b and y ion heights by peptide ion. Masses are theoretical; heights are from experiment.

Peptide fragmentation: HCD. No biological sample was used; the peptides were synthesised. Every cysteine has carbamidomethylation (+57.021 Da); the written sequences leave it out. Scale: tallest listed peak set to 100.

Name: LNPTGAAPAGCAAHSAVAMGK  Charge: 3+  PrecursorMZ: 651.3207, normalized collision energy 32
(664.316 100) = y14(2+)
(699.834 31) = y15(2+)
(763.864 30) = y17(2+)
(814.388 20) = y18(2+)
(862.914 19) = y19(2+)
(1327.625 19) = y14
(228.134 17) = b2
(204.134 15) = y2
(406.212 12) = y4
(580.271 10) = y12(2+)
(800.408 10) = y8
(147.113 9) = y1
(335.175 9) = y3
(663.349 8) = y7
(615.790 6) = y13(2+)
(735.353 6) = y16(2+)
(871.445 6) = y9
(1159.535 6) = y12
(942.483 5) = y10
(1230.572 5) = y13
(551.760 2) = y11(2+)
(625.330 2) = b7
(645.306 2) = b14(2+)
(1102.513 2) = y11

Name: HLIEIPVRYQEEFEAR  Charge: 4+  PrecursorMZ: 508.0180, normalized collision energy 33
(712.352 100) = y11(2+)
(493.277 79) = b4
(251.150 41) = b2
(522.267 40) = y4
(246.156 26) = y2
(375.199 22) = y3
(364.234 18) = b3
(663.826 16) = y10(2+)
(606.361 14) = b5
(175.119 13) = y1
(475.237 11) = y11(3+)
(651.310 11) = y5
(614.291 8) = y9(2+)
(689.878 8) = b11(2+)
(625.356 6) = b10(2+)
(754.399 5) = b12(2+)
(261.637 3) = y4(2+)
(780.352 3) = y6
(561.327 1) = b9(2+)
(768.894 1) = y12(2+)
(1071.474 1) = y8

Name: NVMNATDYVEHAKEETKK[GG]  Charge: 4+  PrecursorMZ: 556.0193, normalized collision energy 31
(846.415 100) = y13(2+)
(795.892 92) = y12(2+)
(881.934 84) = y14(2+)
(938.955 60) = y15(2+)
(738.378 58) = y11(2+)
(214.119 55) = b2
(656.846 31) = y10(2+)
(261.156 24) = y1
(607.312 22) = y9(2+)
(542.791 19) = y8(2+)
(490.298 14) = y3
(669.986 13) = y16(3+)
(947.516 11) = y7
(389.251 10) = y2
(619.341 10) = y4
(748.384 10) = y5
(345.159 9) = b3
(564.613 9) = y13(3+)
(876.479 9) = y6
(530.239 8) = b5
(626.306 8) = y15(3+)
(1084.575 8) = y8
(474.261 7) = y7(2+)
(588.292 7) = y14(3+)
(492.588 4) = y11(3+)
(459.202 3) = b4
(654.307 3) = b17(3+)

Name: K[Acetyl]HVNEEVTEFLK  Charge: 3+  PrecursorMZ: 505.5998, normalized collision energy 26
(637.356 100) = y5
(779.368 64) = b6
(736.424 59) = y6
(650.326 46) = b5
(390.188 19) = b6(2+)
(521.283 19) = b4
(536.308 17) = y4
(325.666 13) = b5(2+)
(407.265 12) = y3
(308.172 11) = b2
(319.181 10) = y5(2+)
(878.437 10) = b7
(865.467 9) = y7
(147.113 8) = y1
(260.197 7) = y2
(368.716 5) = y6(2+)
(490.246 5) = b8(2+)
(261.145 4) = b4(2+)
(439.722 3) = b7(2+)

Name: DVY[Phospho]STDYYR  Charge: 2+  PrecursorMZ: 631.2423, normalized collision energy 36
(1047.382 100) = y7
(804.352 74) = y6
(501.246 70) = y3
(175.119 41) = y1
(215.103 27) = b2
(616.273 26) = y4
(717.320 26) = y5
(338.182 18) = y2
(458.132 16) = b3

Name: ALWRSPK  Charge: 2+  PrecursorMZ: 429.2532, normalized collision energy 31
(673.378 100) = y5
(393.735 33) = y6(2+)
(337.193 17) = y5(2+)
(487.299 16) = y4
(185.128 13) = b2
(614.341 13) = b5
(244.166 9) = y2
(786.462 9) = y6
(147.113 8) = y1
(527.309 6) = b4
(331.198 5) = y3
(307.674 2) = b5(2+)

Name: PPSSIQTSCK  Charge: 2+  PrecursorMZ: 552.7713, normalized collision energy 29
(504.245 100) = y9(2+)
(1007.483 52) = y9
(910.430 29) = y8
(495.223 16) = y4
(307.143 15) = y2
(147.113 13) = y1
(823.398 13) = y7
(623.282 11) = y5
(394.175 8) = y3
(610.320 7) = b6
(798.399 7) = b8
(736.366 6) = y6
(195.113 5) = b2
(482.261 5) = b5
(711.367 5) = b7
(958.430 5) = b9
(282.145 3) = b3
(369.177 3) = b4

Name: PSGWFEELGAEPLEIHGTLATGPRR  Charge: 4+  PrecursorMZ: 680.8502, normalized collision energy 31
(759.431 100) = y14(2+)
(506.623 40) = y14(3+)
(887.982 40) = y17(2+)
(654.363 22) = y12(2+)
(533.299 19) = y10(2+)
(833.346 18) = b7
(589.841 14) = y11(2+)
(710.905 14) = y13(2+)
(823.952 12) = y15(2+)
(859.471 12) = y16(2+)
(944.524 10) = y18(2+)
(175.119 9) = y1
(464.770 9) = y9(2+)
(575.261 9) = b5
(1003.452 9) = b9
(704.304 8) = b6
(428.193 6) = b4
(1074.489 6) = b10
(185.092 5) = b2
(592.323 5) = y17(3+)
(946.430 5) = b8
(1009.045 5) = y19(2+)
(1203.532 4) = b11
(242.114 3) = b3

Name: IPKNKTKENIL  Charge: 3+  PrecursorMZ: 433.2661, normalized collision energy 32
(527.306 100) = b9(2+)
(592.854 72) = y10(2+)
(132.102 34) = y1
(583.848 19) = b10(2+)
(959.552 14) = y8
(544.327 12) = y9(2+)
(1053.605 8) = b9
(717.414 6) = y6
(211.144 4) = b2
(245.186 4) = y2
(616.366 4) = y5
(845.509 4) = y7
(1087.647 2) = y9
(480.280 1) = y8(2+)

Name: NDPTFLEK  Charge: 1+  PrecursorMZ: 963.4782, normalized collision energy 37
(734.408 100) = y6
(536.308 35) = y4
(389.239 34) = y3
(575.246 21) = b5
(276.155 17) = y2
(688.330 17) = b6
(230.077 14) = b2
(428.178 13) = b4
(327.130 10) = b3
(147.113 9) = y1
(637.356 9) = y5
(817.373 4) = b7
(849.435 4) = y7

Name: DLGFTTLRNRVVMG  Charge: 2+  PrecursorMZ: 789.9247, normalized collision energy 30
(732.411 100) = y13(2+)
(286.140 8) = b3
(587.820 7) = b10(2+)
(752.409 7) = b13(2+)
(207.080 6) = y2
(229.118 6) = b2
(675.361 5) = y6
(675.869 4) = y12(2+)
(686.888 4) = b12(2+)
(306.148 2) = y3
(405.217 2) = y4
(433.208 2) = b4
(523.300 2) = y9(2+)
(534.256 2) = b5
(573.824 2) = y10(2+)
(637.354 2) = b11(2+)
(561.318 1) = y5
(647.358 1) = y11(2+)
(904.489 1) = b8